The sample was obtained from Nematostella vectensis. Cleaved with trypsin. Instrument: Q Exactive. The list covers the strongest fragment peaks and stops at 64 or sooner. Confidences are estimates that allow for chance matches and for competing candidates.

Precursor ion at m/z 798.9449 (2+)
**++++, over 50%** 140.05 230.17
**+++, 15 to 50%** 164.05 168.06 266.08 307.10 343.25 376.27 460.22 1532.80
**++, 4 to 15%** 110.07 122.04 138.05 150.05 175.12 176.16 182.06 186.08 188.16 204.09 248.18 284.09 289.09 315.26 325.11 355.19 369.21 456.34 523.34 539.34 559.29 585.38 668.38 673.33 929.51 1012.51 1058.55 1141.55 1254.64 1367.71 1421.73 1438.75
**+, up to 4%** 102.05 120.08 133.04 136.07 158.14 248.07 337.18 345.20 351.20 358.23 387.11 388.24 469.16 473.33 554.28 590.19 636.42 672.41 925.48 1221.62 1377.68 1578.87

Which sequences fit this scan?
(+229.16)-LLESQEQ(+0.98)YK(+229.16)
Conf.: 99%
Also possible: nothing close

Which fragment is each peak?
102.05 Imm-E, 136.07 Imm-Y, 230.17 whole tag, 315.26 a1, 343.25 b1, 376.27 y1, 456.34 b2, 539.34 y2, 585.38 b3, 668.38 y3, 672.41 b4, 925.48 y5, 929.51 b6, 1012.51 y6, 1058.55 b7, 1141.55 y7, 1221.62 b8, 1254.64 y8

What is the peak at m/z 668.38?
The ion y3 gives the peak at m/z 668.38; it corresponds to the last 3 residues (QYK), charge 1+.

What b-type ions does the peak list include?
b1, b2, b3, b4, b6, b7 and b8.

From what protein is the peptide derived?
EF-hand domain-containing protein (NEMVEDRAFT_v1g153193, A8DV03), residues 6 to 14.